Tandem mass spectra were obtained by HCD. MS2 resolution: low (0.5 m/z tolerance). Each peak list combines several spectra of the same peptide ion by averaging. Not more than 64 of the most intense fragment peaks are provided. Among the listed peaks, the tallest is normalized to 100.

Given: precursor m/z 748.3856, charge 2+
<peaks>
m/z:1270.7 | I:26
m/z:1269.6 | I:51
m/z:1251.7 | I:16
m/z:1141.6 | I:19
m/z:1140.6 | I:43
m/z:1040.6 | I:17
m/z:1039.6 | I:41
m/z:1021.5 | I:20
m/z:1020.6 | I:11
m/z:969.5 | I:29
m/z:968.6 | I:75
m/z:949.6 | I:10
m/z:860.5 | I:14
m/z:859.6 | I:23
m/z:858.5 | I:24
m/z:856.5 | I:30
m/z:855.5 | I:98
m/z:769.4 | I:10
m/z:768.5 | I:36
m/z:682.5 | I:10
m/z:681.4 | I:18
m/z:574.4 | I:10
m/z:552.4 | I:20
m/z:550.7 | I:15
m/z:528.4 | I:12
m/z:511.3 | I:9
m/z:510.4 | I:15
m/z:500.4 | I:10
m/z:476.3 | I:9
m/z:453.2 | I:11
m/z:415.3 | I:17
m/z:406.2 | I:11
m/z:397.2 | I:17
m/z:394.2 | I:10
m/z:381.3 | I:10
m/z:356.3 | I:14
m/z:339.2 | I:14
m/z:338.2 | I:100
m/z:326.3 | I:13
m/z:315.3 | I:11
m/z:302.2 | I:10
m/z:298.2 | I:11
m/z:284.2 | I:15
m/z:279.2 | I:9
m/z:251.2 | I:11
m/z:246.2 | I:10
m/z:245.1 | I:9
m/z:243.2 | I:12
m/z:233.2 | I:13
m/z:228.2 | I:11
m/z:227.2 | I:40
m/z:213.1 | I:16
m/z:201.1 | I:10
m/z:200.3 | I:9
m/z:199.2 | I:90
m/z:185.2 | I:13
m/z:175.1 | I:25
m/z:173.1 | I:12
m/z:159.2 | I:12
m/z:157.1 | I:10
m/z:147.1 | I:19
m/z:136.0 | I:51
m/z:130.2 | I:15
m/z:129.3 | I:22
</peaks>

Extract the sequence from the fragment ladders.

Taking the precursor at m/z 748.3856 with its charge of 2+, we get a neutral mass of 1494.757 Da.

y series, C-terminal residue first, counted from water plus a proton (19.018):
y1 175.1: +156.1 = R
y2 338.2: +163.1 = Y
y3 453.2: +115.0 = D
y4 552.4: +99.2 = V
y5 681.4: +129.0 = E
y6 768.5: +87.1 = S
y7 855.5: +87.0 = S
y8 968.6: +113.1 = L/I
y9 1039.6: +71.0 = A
y10 1140.6: +101.0 = T
y11 1269.6: +129.0 = E
Delta (MH+ - last y): 226.2 = tentatively E + P, or L/I + L/I, order unknown

b-ion series, N-terminus onward, starting at 1.007 (a proton):
b2 227.2: +226.2 = tentatively E + P, or L/I + L/I, order unknown
b3 356.3: +129.1 = E
b5 528.4: +172.1 = tentatively A + T, or D + G, order unknown

These steps get as far as (226.2 Da)ETALSSEVDYR, leaving the gaps open. Leu and Ile weigh the same, so both are written L.

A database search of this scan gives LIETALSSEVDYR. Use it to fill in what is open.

Gap 226.2 -> LI (226.168)
Peptide mass: 1494.757 Da (calculated).

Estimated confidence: 99%
Peaks accounted for:
- 136.0: immonium Y
- 157.1: y1-18
- 175.1: y1
- 199.2: a2
- 227.2: b2
- 338.2: y2
- 356.3: b3
- 453.2: y3
- 500.4: a5
- 510.4: b5-18
- 528.4: b5
- 552.4: y4
- 681.4: y5
- 682.5: y5 isotope
- 768.5: y6
- 769.4: y6 isotope
- 855.5: y7
- 856.5: y7 isotope
- 968.6: y8
- 969.5: y8 isotope
- 1021.5: y9-18
- 1039.6: y9
- 1040.6: y9 isotope
- 1140.6: y10
- 1141.6: y10 isotope
- 1251.7: y11-18
- 1269.6: y11
- 1270.7: y11 isotope